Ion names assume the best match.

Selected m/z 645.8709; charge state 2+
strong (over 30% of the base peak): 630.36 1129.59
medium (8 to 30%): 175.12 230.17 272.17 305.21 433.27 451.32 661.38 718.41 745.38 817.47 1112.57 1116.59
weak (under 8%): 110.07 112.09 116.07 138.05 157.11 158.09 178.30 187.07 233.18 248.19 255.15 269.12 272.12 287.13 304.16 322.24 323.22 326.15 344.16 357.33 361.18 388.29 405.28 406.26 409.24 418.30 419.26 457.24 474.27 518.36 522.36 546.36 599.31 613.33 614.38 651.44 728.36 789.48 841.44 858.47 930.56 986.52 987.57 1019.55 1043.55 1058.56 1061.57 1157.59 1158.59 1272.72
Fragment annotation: 175.12 y(1) +R, 304.16 y(2) +E, 361.18 y(3) +G, 474.27 y(4) +L, 630.36 y(6) +GV, 745.38 y(7) +D, 858.47 y(8) +L, 433.27 b(1) +[+304.2071]-Q, 546.36 b(2) +L, 661.38 b(3) +D, 718.41 b(4) +G, 817.47 b(5) +V, 930.56 b(6) +L, 157.11 y(1)-H2O, 158.09 y(1)-NH3, 287.13 y(2)-NH3, 344.16 y(3)-NH3, 457.24 y(4)-NH3, 613.33 y(6)-NH3, 728.36 y(7)-NH3, 841.44 y(8)-NH3, 405.28 a(1), 518.36 a(2), 789.48 a(5), 187.07 internal GE, 272.12 internal DGV, 112.09 imm(R-NH3), 305.21 cleaved tag
Best match: [+304.2071]-QLDGVLGER
Estimated probability: 0.99
Mods: a TMTpro tag on the N-terminus
Intensity explained: 64%
Backbone bonds with an ion: 8 of 8
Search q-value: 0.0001
From protein: Keratin, type II cytoskeletal 5 (Krt5, Q922U2)
Measured neutral mass: 1289.727 Da
Stretches of unproven order: none

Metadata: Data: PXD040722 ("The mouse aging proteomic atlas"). Taxonomy: Mus musculus. Experimental condition: strain: C57BL/6J; genotype: wild type; mixed in run: ages 6, 15, 24 and 30 months. Enzyme: trypsin. Acquisition instrument: Orbitrap Fusion Lumos.